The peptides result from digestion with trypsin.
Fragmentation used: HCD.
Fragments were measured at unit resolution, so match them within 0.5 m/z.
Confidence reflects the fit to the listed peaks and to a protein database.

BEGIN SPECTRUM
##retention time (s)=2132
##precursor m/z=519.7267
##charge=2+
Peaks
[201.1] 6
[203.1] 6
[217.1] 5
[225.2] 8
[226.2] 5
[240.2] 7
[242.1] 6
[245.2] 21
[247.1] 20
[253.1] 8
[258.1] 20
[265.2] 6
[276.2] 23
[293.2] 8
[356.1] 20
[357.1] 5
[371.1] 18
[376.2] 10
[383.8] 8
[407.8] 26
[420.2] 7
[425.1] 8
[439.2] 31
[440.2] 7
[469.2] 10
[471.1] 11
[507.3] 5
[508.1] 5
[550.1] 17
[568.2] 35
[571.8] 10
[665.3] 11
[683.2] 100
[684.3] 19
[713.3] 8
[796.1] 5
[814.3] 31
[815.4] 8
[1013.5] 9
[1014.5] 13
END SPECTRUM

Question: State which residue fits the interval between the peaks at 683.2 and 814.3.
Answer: Gap of 131.1 observed, consistent with residue mass 131.0 for methionine (M).

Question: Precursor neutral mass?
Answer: Multiplying (m/z − 1.00728) by 2 gives a neutral mass of 1037.439 Da.

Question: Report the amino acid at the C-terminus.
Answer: Lysine [K].

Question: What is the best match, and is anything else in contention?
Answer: [Gln->pyro-Glu]-QLMDEYEK
Conf.: 99%
Could also be: none in contention

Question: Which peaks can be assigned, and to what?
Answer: 225.2 (b2) | 258.1 (y2-H2O) | 276.2 (y2) | 356.1 (b3) | 357.1 (b3 13C) | 407.8 (y6 2+) | 439.2 (y3) | 440.2 (y3 13C) | 471.1 (b4) | 550.1 (y4-H2O) | 568.2 (y4) | 665.3 (y5-H2O) | 683.2 (y5) | 684.3 (y5 13C) | 796.1 (y6-H2O) | 814.3 (y6) | 815.4 (y6 13C)

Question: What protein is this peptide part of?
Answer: UTP--glucose-1-phosphate uridylyltransferase (gtaB, Q05852), residues 144 to 151.

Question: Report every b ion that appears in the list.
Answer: b2, b3 and b4.

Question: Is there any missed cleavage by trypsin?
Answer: No.

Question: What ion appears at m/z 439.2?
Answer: That peak, m/z 439.2, is y3: the last 3 residues (YEK), charge 1+.